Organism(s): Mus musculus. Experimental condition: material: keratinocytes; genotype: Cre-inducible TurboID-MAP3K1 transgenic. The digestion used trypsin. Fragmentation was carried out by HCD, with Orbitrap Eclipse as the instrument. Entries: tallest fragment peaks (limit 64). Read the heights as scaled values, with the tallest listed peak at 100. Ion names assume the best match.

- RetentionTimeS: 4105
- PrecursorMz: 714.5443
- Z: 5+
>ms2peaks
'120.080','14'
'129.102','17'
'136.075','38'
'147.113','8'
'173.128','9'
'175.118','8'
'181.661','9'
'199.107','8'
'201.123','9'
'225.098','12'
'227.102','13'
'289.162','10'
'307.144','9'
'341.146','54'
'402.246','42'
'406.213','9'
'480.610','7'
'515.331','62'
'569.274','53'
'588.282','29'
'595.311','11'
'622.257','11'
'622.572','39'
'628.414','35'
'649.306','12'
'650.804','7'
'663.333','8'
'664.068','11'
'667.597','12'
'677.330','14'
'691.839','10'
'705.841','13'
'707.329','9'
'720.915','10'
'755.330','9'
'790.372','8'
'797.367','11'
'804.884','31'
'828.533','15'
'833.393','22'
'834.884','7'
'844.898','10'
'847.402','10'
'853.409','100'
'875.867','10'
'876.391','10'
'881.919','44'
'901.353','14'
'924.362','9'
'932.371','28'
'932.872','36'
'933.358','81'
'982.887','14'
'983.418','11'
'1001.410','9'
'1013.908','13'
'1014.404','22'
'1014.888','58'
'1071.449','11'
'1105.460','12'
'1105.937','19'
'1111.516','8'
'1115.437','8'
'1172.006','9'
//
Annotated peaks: -
Leading candidate: no peptide assigned